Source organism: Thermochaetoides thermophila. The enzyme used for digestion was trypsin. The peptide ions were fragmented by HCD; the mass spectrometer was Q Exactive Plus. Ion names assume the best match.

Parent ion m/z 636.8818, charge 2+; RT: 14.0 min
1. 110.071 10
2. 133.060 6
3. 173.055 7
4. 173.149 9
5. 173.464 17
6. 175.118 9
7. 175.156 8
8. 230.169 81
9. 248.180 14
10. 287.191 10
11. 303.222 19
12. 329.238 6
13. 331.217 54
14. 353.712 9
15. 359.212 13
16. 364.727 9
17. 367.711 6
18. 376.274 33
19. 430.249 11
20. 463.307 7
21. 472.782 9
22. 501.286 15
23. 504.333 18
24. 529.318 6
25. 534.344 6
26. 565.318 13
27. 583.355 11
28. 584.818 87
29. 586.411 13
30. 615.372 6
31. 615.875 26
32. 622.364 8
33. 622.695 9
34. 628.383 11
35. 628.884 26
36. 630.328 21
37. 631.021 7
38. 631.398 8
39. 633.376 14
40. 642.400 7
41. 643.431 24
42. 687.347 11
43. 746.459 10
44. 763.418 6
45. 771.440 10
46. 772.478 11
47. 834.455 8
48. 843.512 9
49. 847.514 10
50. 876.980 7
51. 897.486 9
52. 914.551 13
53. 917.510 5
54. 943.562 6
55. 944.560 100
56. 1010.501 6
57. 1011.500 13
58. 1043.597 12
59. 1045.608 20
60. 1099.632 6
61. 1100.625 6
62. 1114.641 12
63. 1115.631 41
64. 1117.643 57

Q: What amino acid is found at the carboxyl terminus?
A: K = lysine.

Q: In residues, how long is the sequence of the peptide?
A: Peptide length = 8 residues.

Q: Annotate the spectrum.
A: 230.169 -> cleaved tag | 331.217 -> a1 | 359.212 -> b1 | 376.274 -> y1 | 430.249 -> b2 | 501.286 -> b3 | 586.411 -> y3 | 630.328 -> b4 | 643.431 -> y4 | 687.347 -> b5 | 772.478 -> y5 | 843.512 -> y6 | 897.486 -> b7 | 914.551 -> y7

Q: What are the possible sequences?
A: {"(+229.16)-EAAEGPLK(+229.16)": "almost certain, 99%"}

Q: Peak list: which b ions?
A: b1, b2, b3, b4, b5 and b7.

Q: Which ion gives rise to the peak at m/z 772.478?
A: Ion: y5. m/z: 772.478. Corresponds to the last 5 residues (EGPLK), charge 1+.